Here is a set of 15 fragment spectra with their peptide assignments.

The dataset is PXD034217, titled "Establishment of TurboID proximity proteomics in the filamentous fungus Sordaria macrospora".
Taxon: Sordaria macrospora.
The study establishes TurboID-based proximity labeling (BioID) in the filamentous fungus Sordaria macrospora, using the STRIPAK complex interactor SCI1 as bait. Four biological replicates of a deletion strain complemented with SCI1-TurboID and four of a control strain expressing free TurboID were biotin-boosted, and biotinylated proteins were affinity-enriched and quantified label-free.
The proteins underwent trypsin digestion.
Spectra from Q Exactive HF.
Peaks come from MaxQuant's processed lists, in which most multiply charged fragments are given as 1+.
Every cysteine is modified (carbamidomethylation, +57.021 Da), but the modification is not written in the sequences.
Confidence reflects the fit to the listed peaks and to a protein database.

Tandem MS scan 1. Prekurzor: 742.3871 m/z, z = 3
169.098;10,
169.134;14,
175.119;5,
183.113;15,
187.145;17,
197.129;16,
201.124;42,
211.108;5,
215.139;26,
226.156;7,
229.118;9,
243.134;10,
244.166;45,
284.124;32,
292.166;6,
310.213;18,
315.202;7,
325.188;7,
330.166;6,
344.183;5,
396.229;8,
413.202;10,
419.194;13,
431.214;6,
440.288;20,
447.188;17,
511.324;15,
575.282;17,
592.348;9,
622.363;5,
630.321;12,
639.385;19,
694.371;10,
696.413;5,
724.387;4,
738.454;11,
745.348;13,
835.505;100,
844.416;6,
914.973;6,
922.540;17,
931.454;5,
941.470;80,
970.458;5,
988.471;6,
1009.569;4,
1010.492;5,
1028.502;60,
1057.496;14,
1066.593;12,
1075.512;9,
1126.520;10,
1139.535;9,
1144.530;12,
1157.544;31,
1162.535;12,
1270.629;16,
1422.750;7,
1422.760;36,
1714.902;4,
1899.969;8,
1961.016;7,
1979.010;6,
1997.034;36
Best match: EVPADYKPSATGSSPVQAPVPK
Chance of being right: 0.99
Alternatives: none close
Modified residues: none
Chemical formula: C99H157N25O33
Precursor error: +0.9 ppm
Ion assignments: 201.124 a2, 211.108 b2-H2O, 226.156 y2-H2O, 229.118 b2, 244.166 y2, 284.124 int(PAD), 325.188 int(PVQ), 440.288 y4, 447.188 int(PADY), 511.324 y5, 575.282 int(PADYK), 592.348 int(PVQAPV), 622.363 y6-NH3, 639.385 y6, 738.454 y7, 835.505 y8, 914.973 y18^2, 922.540 y9, 970.458 b9-NH3, 1009.569 y10, 1066.593 y11, 1422.760 y15, 1899.969 y19, 1979.010 y20-H2O, 1997.034 y20

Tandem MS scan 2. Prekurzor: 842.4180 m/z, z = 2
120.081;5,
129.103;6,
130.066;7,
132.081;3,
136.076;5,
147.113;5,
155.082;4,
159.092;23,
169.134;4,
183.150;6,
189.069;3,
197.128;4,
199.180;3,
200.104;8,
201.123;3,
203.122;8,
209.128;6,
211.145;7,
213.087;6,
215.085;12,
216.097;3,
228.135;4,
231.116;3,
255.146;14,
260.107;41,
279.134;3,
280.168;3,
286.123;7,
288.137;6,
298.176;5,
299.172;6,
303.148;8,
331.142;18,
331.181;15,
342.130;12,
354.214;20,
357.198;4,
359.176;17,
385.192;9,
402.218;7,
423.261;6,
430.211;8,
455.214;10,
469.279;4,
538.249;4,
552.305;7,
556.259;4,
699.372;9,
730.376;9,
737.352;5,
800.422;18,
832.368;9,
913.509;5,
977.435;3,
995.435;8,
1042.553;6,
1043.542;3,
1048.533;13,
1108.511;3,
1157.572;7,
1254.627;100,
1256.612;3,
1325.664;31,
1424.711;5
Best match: AGMVAPDEITFEYLK
Chance of being right: 0.99
Alternatives: none close
Modified residues: none
Chemical formula: C77H118N16O24S
Precursor error: -0.7 ppm
Ion assignments: 120.081 imm(F), 129.103 y1-H2O, 136.076 imm(Y), 147.113 y1, 189.069 int(GM), 203.122 int(MV-CO), 213.087 int(PD), 231.116 int(MV), 260.107 b3, 288.137 int(GMV), 331.181 a4, 342.130 int(PDE), 359.176 b4, 402.218 a5, 423.261 y3, 430.211 b5, 455.214 int(PDEI), 552.305 y4, 556.259 int(PDEIT), 699.372 y5, 800.422 y6, 913.509 y7, 1042.553 y8, 1157.572 y9, 1254.627 y10, 1325.664 y11

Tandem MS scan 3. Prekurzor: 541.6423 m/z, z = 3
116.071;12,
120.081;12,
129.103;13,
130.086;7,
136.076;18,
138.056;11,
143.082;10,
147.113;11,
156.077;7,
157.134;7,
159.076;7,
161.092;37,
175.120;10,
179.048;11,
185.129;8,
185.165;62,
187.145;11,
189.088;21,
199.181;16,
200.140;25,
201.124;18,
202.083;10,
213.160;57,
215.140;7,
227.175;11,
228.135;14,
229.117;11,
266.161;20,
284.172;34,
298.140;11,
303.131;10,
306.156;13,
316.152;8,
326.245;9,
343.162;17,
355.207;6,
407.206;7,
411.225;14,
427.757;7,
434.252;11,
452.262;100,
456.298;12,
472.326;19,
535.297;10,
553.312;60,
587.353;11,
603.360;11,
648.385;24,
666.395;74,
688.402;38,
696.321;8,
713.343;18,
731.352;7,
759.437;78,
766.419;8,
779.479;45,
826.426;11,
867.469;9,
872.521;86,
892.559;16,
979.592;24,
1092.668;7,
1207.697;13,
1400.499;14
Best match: TSNIDLSLILTPAHK
Chance of being right: 0.99
Alternatives: none close
Modified residues: none
Chemical formula: C72H123N19O23
Precursor error: +0.7 ppm
Ion assignments: 129.103 y1-H2O, 130.086 y1-NH3, 147.113 y1, 161.092 a2, 187.145 int(LT-CO), 189.088 b2, 199.181 int(LI-CO), 200.140 int(NI-CO), 201.124 int(LS), 202.083 int(SN), 215.140 int(LT), 227.175 int(LI), 228.135 int(NI), 229.117 int(ID), 266.161 y2-H2O, 284.172 y2, 298.140 int(DLS-H2O), 303.131 b3, 306.156 int(PAH), 316.152 int(DLS), 343.162 int(NID), 355.207 y3, 407.206 int(TPAH), 434.252 y4-H2O, 452.262 y4, 535.297 y5-H2O, 553.312 y5, 648.385 y6-H2O, 666.395 y6, 713.343 b7-H2O, 731.352 b7, 779.479 y7, 826.426 b8-H2O, 892.559 y8, 979.592 y9, 1092.668 y10, 1207.697 y11

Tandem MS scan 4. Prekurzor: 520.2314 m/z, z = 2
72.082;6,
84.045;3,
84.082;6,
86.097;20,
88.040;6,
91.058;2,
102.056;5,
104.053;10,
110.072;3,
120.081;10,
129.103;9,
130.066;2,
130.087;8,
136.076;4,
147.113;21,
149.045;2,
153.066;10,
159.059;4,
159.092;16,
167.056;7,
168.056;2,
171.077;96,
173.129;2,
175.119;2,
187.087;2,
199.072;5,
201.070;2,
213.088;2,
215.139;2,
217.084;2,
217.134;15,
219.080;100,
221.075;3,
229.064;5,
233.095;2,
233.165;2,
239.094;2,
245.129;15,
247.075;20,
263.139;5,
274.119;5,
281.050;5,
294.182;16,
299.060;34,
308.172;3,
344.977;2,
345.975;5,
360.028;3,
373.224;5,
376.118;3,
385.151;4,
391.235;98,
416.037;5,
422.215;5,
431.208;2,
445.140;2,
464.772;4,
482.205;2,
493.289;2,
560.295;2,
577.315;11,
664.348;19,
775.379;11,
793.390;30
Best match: DMESWPFK
Chance of being right: 0.99
Alternatives: none close
Modified residues: none
Chemical formula: C48H66N10O14S
Precursor error: +0.2 ppm
Ion assignments: 84.045 imm(E-H2O), 84.082 imm(K-NH3), 88.040 a1, 102.056 imm(E), 104.053 imm(M), 120.081 imm(F), 129.103 y1-H2O, 130.087 y1-NH3, 147.113 y1, 159.092 imm(W), 199.072 int(ES-H2O), 217.084 int(ES), 217.134 int(PF-CO), 219.080 a2, 229.064 b2-H2O, 245.129 int(PF), 247.075 b2, 274.119 int(SW), 294.182 y2, 373.224 y3-H2O, 376.118 b3, 391.235 y3, 431.208 int(WPF), 445.140 b4-H2O, 577.315 y4, 664.348 y5, 775.379 y6-H2O, 793.390 y6

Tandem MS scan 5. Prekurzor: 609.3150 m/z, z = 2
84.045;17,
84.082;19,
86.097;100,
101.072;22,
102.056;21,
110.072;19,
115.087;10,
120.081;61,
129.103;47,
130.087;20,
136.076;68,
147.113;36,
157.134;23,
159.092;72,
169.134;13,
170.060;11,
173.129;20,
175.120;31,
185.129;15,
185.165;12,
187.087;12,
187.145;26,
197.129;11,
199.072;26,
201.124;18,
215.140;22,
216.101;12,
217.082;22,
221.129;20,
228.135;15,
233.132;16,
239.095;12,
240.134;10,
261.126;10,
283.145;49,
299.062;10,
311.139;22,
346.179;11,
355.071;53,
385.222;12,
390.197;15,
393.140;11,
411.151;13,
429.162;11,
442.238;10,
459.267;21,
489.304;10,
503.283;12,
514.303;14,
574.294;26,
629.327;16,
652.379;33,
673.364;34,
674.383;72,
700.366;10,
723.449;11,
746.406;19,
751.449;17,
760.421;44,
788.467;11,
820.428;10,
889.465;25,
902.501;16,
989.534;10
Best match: AAWEGTVLGGEK
Chance of being right: 0.90
Alternatives: none close
Modified residues: none
Chemical formula: C54H84N14O18
Precursor error: +5.5 ppm
Ion assignments: 84.045 imm(E-H2O), 84.082 imm(K-NH3), 86.097 imm(L/I), 102.056 imm(E), 115.087 a2, 129.103 y1-H2O, 130.087 y1-NH3, 147.113 y1, 159.092 imm(W), 228.135 int(LGG), 390.197 y4, 503.283 y5, 760.421 y8, 889.465 y9

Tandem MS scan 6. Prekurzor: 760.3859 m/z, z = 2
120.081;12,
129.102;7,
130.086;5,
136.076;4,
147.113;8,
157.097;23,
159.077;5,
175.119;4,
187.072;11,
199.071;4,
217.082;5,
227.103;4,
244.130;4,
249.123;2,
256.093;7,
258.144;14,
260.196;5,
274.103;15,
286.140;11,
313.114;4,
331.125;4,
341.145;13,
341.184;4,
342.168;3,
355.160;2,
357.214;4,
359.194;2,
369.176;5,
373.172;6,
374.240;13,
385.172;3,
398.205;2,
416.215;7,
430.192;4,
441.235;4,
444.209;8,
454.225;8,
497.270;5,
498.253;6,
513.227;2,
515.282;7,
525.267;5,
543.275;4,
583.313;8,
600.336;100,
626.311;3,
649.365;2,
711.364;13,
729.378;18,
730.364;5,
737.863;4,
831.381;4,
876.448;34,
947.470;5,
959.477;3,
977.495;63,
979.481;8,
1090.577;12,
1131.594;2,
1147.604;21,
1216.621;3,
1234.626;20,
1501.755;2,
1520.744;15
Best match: VGESGLTFEPENIK
Chance of being right: 0.99
Alternatives: none close
Modified residues: none
Chemical formula: C67H106N16O24
Precursor error: +0.4 ppm
Ion assignments: 120.081 imm(F), 129.102 a2, 130.086 y1-NH3, 147.113 y1, 157.097 b2, 159.077 int(GE-CO), 187.072 int(GE), 199.071 int(ES-H2O), 217.082 int(ES), 227.103 int(EP), 249.123 int(TF), 256.093 int(GES-H2O), 258.144 a3, 260.196 y2, 274.103 int(GES), 286.140 b3, 331.125 int(GESG), 341.145 int(PEN), 355.160 b4-H2O, 357.214 y3-NH3, 359.194 int(SGLT), 373.172 b4, 374.240 y3, 430.192 b5, 515.282 a6, 525.267 b6-H2O, 543.275 b6, 583.313 y5-NH3, 600.336 y5, 626.311 b7-H2O, 711.364 y6-H2O, 729.378 y6, 876.448 y7, 959.477 y8-H2O, 977.495 y8, 1090.577 y9, 1147.604 y10, 1216.621 y11-H2O, 1234.626 y11

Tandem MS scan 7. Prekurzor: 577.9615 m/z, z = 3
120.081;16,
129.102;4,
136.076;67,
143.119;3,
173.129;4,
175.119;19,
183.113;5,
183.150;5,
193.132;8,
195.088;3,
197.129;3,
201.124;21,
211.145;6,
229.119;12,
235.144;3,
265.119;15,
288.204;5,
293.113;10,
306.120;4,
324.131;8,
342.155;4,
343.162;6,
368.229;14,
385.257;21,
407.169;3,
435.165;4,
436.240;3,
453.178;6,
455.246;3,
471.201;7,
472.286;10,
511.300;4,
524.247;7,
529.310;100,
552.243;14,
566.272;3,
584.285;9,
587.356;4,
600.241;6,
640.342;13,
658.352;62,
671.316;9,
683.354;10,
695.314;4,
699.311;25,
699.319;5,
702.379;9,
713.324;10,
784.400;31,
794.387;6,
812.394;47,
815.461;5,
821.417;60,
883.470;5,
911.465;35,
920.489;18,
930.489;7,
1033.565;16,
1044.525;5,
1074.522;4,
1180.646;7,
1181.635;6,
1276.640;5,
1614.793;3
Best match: VEEGHFLVYEGSPLR
Chance of being right: 0.99
Alternatives: none close
Modified residues: none
Chemical formula: C79H118N20O24
Precursor error: -0.1 ppm
Ion assignments: 120.081 imm(F), 136.076 imm(Y), 175.119 y1, 183.150 int(PL-CO), 193.132 y3^2, 195.088 int(GH), 201.124 a2, 211.145 int(PL), 229.119 b2, 265.119 int(YE-CO), 288.204 y2, 293.113 int(YE), 306.120 int(EGH-H2O), 324.131 int(EGH), 342.155 int(GHF), 368.229 y3-NH3, 385.257 y3, 471.201 int(EGHF), 472.286 y4, 511.300 y5-H2O, 524.247 a5, 529.310 y5, 552.243 b5, 640.342 y6-H2O, 658.352 y6, 671.316 a6, 699.311 b6, 784.400 a7, 794.387 b7-H2O, 812.394 b7, 821.417 y7, 883.470 a8, 911.465 b8, 920.489 y8, 1033.565 y9, 1074.522 b9, 1180.646 y10, 1614.793 y14-H2O

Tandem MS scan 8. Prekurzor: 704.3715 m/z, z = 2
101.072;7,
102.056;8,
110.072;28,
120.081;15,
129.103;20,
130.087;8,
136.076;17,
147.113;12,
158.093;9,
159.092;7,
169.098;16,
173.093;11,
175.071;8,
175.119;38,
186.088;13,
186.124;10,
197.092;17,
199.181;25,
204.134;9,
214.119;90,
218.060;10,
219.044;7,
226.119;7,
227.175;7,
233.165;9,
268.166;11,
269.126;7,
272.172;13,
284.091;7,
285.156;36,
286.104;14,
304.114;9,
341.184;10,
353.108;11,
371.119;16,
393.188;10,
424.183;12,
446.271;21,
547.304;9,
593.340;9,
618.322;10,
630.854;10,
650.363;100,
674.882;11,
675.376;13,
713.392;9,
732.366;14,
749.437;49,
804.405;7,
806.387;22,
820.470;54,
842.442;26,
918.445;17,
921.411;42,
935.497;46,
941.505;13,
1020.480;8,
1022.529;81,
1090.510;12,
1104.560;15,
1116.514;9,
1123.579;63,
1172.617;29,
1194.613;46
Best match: VNATSDAVGFGTIR
Chance of being right: 0.90
Alternatives: none close
Modified residues: none
Chemical formula: C60H98N18O21
Precursor error: +9.3 ppm
Ion assignments: 120.081 imm(F), 158.093 y1-NH3, 173.093 int(AT), 175.119 y1, 186.088 int(NA), 186.124 a2, 197.092 b2-NH3, 214.119 b2, 285.156 b3, 286.104 int(TSD-H2O), 304.114 int(TSD), 446.271 y4, 593.340 y5, 650.363 y6, 749.437 y7, 820.470 y8, 935.497 y9, 1022.529 y10, 1123.579 y11, 1194.613 y12

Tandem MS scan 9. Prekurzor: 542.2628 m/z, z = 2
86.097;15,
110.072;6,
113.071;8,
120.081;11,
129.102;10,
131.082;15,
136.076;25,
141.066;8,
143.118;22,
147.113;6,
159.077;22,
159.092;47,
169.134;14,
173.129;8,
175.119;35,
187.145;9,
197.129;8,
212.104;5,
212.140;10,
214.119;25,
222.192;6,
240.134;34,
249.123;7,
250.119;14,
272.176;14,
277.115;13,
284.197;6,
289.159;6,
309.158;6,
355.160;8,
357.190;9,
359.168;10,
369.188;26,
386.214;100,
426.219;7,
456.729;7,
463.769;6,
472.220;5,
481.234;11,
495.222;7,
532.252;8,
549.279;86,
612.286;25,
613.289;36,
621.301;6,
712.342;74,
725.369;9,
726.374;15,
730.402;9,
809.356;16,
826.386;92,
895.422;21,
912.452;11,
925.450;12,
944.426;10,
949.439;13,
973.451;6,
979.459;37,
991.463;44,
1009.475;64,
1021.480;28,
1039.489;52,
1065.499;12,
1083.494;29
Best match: GTVNYYPNR
Chance of being right: 0.99
Alternatives: none close
Modified residues: none
Chemical formula: C48H70N14O15
Precursor error: -3.2 ppm
Ion assignments: 131.082 a2, 136.076 imm(Y), 141.066 b2-H2O, 159.077 b2, 175.119 y1, 212.104 int(PN), 214.119 int(VN), 240.134 b3-H2O, 289.159 y2, 355.160 b4-NH3, 369.188 y3-NH3, 386.214 y3, 532.252 y4-NH3, 549.279 y4, 712.342 y5, 809.356 y6-NH3, 826.386 y6, 925.450 y7, 1009.475 y8-NH3

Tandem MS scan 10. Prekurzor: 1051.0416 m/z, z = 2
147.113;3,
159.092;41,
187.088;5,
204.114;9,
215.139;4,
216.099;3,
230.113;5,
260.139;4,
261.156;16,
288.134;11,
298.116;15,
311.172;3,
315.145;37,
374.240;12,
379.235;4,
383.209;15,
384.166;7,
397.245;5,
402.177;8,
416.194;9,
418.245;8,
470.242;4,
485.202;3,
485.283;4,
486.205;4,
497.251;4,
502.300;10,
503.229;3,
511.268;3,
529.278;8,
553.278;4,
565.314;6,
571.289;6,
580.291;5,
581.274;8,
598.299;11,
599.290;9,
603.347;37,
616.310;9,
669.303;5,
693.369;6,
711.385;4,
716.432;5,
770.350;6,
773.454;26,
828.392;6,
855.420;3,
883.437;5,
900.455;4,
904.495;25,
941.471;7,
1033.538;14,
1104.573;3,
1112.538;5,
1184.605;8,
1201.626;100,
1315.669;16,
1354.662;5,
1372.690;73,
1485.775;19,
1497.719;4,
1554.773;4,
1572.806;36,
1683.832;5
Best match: LTWQSIGNPAEMGITQLNK
Chance of being right: 0.99
Alternatives: none close
Modified residues: none
Chemical formula: C92H149N25O29S
Precursor error: +0.6 ppm
Ion assignments: 147.113 y1, 159.092 imm(W), 215.139 b2, 216.099 int(QS), 230.113 int(TQ), 260.139 int(TW-CO), 261.156 y2, 288.134 int(TW), 315.145 int(WQ), 374.240 y3, 383.209 b3-H2O, 384.166 int(WQS-H2O), 402.177 int(WQS), 416.194 int(TWQ), 486.205 int(PAEMG), 502.300 y4, 503.229 int(TWQS), 511.268 b4-H2O, 529.278 b4, 598.299 b5-H2O, 599.290 int(PAEMGI), 603.347 y5, 616.310 b5, 711.385 b6-H2O, 716.432 y6, 773.454 y7, 883.437 b8-NH3, 900.455 b8, 904.495 y8, 1033.538 y9, 1104.573 y10, 1184.605 y11-NH3, 1201.626 y11, 1315.669 y12, 1372.690 y13, 1485.775 y14, 1572.806 y15, 1683.832 y16-NH3

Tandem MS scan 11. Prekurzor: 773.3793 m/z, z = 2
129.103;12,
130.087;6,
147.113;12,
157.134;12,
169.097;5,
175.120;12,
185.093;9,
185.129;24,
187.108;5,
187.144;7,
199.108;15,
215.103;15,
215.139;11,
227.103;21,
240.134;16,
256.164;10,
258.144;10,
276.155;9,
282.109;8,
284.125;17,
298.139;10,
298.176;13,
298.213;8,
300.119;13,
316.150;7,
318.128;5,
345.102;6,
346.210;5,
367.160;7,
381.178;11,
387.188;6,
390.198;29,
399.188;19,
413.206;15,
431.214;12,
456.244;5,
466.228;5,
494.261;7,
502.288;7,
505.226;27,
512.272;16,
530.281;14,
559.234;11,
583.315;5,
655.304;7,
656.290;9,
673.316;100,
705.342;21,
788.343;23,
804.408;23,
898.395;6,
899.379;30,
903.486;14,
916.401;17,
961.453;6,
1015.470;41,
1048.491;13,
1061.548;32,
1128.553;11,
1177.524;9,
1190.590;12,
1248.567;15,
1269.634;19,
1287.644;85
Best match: VDTTLVQDPADNEK via the M+1 peak
Chance of being right: 0.90
Alternatives: none close
Modified residues: none
Chemical formula: C64H105N17O27
Ion assignments: 129.103 y1-H2O, 130.087 y1-NH3, 147.113 y1, 169.097 int(PA), 187.108 a2, 187.144 int(TL-CO), 215.103 b2, 215.139 int(TL), 258.144 y2-H2O, 276.155 y2, 284.125 int(DPA), 298.139 b3-H2O, 300.119 int(DTT-H2O), 316.150 b3, 318.128 int(DTT), 390.198 y3, 399.188 b4-H2O, 431.214 int(DTTL), 456.244 int(LVQD), 502.288 a5, 505.226 y4, 512.272 b5-H2O, 530.281 b5, 559.234 y5-NH3, 655.304 y6-H2O, 656.290 y6-NH3, 673.316 y6, 788.343 y7, 898.395 y8-H2O, 899.379 y8-NH3, 916.401 y8, 1015.470 y9, 1128.553 y10

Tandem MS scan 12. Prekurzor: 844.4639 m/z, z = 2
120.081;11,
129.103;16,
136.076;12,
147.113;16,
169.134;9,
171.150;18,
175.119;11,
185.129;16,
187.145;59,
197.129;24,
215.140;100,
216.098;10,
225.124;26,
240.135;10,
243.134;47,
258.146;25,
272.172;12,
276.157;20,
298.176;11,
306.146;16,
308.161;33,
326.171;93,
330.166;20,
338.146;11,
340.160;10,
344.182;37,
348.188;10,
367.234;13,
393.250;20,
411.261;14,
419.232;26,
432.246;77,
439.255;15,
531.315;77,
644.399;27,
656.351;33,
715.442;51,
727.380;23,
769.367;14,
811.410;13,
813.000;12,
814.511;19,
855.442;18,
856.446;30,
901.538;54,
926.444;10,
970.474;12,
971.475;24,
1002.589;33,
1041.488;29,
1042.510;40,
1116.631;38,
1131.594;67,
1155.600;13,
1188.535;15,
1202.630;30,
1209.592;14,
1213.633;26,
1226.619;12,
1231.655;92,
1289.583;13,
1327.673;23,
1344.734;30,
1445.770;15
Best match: ELTIDNTSVAIVGVEK
Chance of being right: 0.99
Alternatives: none close
Modified residues: none
Chemical formula: C73H126N18O27
Precursor error: +5.5 ppm
Ion assignments: 129.103 y1-H2O, 147.113 y1, 185.129 int(AI), 215.140 a2, 216.098 int(NT), 225.124 b2-H2O, 243.134 b2, 258.146 y2-H2O, 276.157 y2, 326.171 b3-H2O, 330.166 int(TID), 344.182 b3, 432.246 y4, 439.255 b4-H2O, 531.315 y5, 644.399 y6, 715.442 y7, 769.367 b7-H2O, 814.511 y8, 901.538 y9, 1002.589 y10, 1116.631 y11, 1231.655 y12, 1344.734 y13

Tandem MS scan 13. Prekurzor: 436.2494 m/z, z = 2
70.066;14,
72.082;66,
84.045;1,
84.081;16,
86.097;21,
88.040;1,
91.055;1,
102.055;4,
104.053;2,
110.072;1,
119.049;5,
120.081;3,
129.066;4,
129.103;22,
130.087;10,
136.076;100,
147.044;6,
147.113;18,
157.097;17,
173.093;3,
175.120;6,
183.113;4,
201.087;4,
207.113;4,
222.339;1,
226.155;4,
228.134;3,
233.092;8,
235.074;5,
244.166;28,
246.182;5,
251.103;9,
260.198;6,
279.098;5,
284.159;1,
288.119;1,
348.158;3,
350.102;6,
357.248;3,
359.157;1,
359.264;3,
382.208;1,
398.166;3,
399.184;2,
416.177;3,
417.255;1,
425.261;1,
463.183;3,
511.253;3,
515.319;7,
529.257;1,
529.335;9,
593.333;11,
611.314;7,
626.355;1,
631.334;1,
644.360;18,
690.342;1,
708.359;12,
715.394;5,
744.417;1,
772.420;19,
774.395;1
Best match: VGAESALPK
Chance of being right: 0.99
Alternatives: none close
Modified residues: none
Chemical formula: C38H66N10O13
Precursor error: +3.6 ppm
Ion assignments: 70.066 imm(P), 72.082 imm(V), 84.045 imm(E-H2O), 84.081 imm(K-NH3), 86.097 imm(L/I), 102.055 imm(E), 129.066 int(GA), 129.103 a2, 130.087 y1-NH3, 147.113 y1, 157.097 b2, 173.093 int(AE-CO), 201.087 int(AE), 226.155 y2-H2O, 228.134 b3, 244.166 y2, 288.119 int(AES), 357.248 y3, 359.157 int(AESA), 515.319 y5, 626.355 y6-H2O, 644.360 y6, 715.394 y7, 772.420 y8

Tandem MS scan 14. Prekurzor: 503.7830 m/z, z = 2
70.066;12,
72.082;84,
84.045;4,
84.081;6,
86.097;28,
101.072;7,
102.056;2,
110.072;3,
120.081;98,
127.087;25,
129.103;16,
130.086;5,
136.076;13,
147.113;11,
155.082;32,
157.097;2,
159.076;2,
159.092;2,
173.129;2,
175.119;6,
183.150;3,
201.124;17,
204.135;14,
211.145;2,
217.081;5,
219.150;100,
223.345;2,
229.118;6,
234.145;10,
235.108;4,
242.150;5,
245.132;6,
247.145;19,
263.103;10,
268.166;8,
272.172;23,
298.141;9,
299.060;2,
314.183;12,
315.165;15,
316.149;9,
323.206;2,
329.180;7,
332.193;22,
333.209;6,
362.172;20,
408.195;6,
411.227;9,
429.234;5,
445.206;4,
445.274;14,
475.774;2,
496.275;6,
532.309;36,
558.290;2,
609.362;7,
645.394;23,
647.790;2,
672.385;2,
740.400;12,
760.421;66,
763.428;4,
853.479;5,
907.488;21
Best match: VFDISLQGK
Chance of being right: 0.99
Alternatives: none close
Modified residues: none
Chemical formula: C46H75N11O14
Precursor error: +1.9 ppm
Ion assignments: 72.082 imm(V), 84.045 imm(Q-NH3), 84.081 imm(K-NH3), 86.097 imm(L/I), 101.072 imm(Q), 120.081 imm(F), 129.103 y1-H2O, 130.086 y1-NH3, 147.113 y1, 173.129 int(IS-CO), 201.124 int(IS), 204.135 y2, 219.150 a2, 229.118 int(DI), 235.108 int(FD-CO), 242.150 int(LQ), 247.145 b2, 263.103 int(FD), 298.141 int(DIS-H2O), 314.183 y3-H2O, 315.165 y3-NH3, 316.149 int(DIS), 329.180 int(SLQ), 332.193 y3, 362.172 b3, 429.234 int(DISL), 445.274 y4, 532.309 y5, 645.394 y6, 760.421 y7, 907.488 y8

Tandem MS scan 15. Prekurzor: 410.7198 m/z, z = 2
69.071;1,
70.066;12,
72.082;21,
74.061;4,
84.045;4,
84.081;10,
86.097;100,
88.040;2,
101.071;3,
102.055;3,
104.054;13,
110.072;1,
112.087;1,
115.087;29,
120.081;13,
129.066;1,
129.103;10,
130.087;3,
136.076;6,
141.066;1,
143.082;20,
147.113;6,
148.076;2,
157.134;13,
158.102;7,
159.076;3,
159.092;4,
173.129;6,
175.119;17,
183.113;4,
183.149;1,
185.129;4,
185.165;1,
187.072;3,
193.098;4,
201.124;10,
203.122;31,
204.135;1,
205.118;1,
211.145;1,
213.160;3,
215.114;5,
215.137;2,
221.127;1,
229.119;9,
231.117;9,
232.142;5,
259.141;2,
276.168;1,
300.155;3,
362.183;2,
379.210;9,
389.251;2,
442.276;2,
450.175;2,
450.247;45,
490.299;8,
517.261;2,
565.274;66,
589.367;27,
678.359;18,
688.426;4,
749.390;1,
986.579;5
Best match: AAIDAFGR
Chance of being right: 0.99
Alternatives: none close
Modified residues: none
Chemical formula: C36H57N11O11
Precursor error: +1.4 ppm
Ion assignments: 86.097 imm(L/I), 88.040 imm(D), 112.087 imm(R-NH3), 115.087 a2, 120.081 imm(F), 143.082 b2, 157.134 int(AI-CO), 159.076 int(DA-CO), 175.119 y1, 185.129 int(AI), 187.072 int(DA), 201.124 int(ID-CO), 215.114 y2-NH3, 229.119 int(ID), 232.142 y2, 300.155 int(AID), 362.183 y3-NH3, 379.210 y3, 450.247 y4, 565.274 y5, 678.359 y6, 749.390 y7